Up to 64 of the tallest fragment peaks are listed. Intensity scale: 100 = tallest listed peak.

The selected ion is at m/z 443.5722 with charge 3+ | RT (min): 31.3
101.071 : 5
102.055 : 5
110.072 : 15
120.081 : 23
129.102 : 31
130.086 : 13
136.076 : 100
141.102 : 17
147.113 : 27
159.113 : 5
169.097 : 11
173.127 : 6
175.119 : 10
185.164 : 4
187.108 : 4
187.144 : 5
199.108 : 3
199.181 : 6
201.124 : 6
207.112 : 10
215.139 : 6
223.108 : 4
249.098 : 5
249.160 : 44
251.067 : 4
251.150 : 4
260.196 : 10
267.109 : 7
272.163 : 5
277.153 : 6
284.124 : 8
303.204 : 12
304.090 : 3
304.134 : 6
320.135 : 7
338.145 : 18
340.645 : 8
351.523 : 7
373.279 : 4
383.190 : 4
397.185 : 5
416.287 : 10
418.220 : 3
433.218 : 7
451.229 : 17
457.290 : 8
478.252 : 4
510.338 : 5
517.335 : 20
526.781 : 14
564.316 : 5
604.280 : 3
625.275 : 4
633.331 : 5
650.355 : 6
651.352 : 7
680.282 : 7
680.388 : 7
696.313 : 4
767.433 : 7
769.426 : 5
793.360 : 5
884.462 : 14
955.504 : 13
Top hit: LYPADMQHLLK
Estimated probability: 0.99
Mods: none
Molecular formula: C61H97N15O16S
Monoisotopic mass: 1327.6958 Da
Backbone bonds with an ion: 7 of 10
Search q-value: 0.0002
Precursor neutral mass: 1327.695 Da
Residues the ladder does not order: L1-Y2, D5-Q7
Annotated peaks: 101.071 = imm. Q | 110.072 = imm. H | 129.102 = y1-18 | 130.086 = y1-17 | 136.076 = imm. Y | 141.102 = int PA-28 | 147.113 = y1 | 169.097 = int PA | 187.144 = y3^2 | 249.160 = a2 | 251.150 = int HL | 260.196 = y2 | 277.153 = b2 | 284.124 = int PAD | 351.523 = y9^3 | 373.279 = y3 | 478.252 = y8^2 | 510.338 = y4 | 526.781 = y9^2 | 680.282 = int PADMQH | 884.462 = y7 | 955.504 = y8
Probable co-eluting peptide: EHALLSYTLGVK, 3+, precursor 444.25. Ions: 267.109 = b2 | 303.204 = y3 | 338.145 = b3 | 416.287 = y4 | 451.229 = b4 | 517.335 = y5 | 564.316 = b5

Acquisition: The sample derives from Pocillopora acuta. Protein cleavage by trypsin. For these measurements the instrument was Q Exactive HF and fragmentation was done by HCD.